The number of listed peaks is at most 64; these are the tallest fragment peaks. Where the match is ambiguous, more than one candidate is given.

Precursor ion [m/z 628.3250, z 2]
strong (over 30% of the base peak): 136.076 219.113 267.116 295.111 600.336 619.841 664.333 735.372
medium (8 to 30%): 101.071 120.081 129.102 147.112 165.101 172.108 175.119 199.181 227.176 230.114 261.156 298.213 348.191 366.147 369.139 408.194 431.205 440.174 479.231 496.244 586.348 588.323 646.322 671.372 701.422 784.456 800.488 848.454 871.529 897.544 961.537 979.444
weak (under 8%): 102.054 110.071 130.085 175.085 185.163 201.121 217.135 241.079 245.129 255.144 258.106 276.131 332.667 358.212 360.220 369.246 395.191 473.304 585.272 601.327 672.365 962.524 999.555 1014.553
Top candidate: YMILAPATM[+15.9949]TK
Match confidence: almost certain, 99%
Mods: oxidation on M9; Molecular formula: C56H94N12O16S2; Explained intensity: 59%; Backbone bonds with an ion: 7 of 10; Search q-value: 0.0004; Order not fixed by the main ion series: Y1-M2, P6-A7, M9-T10
Ions assigned: 129.102 -> y1-18 | 130.085 -> y1-17 | 136.076 -> immonium Y | 147.112 -> y1 | 199.181 -> IL-28 internal | 227.176 -> IL internal | 267.116 -> a2 | 295.111 -> b2 | 298.213 -> ILA internal | 332.667 -> y6^2 | 395.191 -> y3 | 408.194 -> b3 | 496.244 -> y4 | 600.336 -> y6-64 | 646.322 -> y6-18 | 664.333 -> y6 | 671.372 -> y7-64 | 735.372 -> y7 | 784.456 -> y8-64 | 848.454 -> y8 | 897.544 -> y9-64 | 961.537 -> y9

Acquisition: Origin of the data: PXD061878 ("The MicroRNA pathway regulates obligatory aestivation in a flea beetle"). The origin of the sample is Psylliodes chrysocephalus. Conditions of this sample: material: whole body, adult females (pool of 4). Protease used: trypsin. Spectra were recorded on Q Exactive using HCD fragmentation.